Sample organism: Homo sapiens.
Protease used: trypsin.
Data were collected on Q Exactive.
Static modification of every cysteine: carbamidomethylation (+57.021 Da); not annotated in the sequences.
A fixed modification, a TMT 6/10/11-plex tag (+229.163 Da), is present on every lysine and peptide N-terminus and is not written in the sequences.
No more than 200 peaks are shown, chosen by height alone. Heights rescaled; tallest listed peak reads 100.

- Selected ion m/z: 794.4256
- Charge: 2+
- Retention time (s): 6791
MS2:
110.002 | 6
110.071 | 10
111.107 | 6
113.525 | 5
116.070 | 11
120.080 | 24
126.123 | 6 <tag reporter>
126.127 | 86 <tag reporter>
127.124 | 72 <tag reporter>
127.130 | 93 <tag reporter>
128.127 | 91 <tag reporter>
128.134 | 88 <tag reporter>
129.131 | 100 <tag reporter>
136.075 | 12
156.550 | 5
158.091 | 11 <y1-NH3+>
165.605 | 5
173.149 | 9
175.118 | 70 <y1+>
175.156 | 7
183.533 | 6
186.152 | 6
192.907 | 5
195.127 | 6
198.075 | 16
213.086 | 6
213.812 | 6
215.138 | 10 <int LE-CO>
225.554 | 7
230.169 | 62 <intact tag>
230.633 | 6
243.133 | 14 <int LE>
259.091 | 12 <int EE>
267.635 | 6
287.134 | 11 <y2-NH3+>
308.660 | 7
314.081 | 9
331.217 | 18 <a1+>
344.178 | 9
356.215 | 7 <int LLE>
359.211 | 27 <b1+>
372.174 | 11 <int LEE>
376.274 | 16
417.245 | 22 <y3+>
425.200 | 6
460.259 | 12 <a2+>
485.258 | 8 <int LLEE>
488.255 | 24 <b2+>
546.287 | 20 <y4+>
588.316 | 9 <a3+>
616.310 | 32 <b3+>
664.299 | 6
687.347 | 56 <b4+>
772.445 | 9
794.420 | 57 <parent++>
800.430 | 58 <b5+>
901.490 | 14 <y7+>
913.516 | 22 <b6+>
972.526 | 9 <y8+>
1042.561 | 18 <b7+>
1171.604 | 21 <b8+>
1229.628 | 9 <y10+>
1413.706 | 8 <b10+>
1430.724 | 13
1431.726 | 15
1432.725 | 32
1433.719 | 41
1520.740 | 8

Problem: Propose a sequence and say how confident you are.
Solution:
- Q[Deamidated]EQALLEEIER | 0.99

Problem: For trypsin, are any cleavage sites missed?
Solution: None present.

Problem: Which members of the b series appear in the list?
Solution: b1, b2, b3, b4, b5, b6, b7, b8 and b10.

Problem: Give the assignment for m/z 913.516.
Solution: The peak at m/z 913.516 is b6+: the first 6 residues (QEQALL), charge 1+.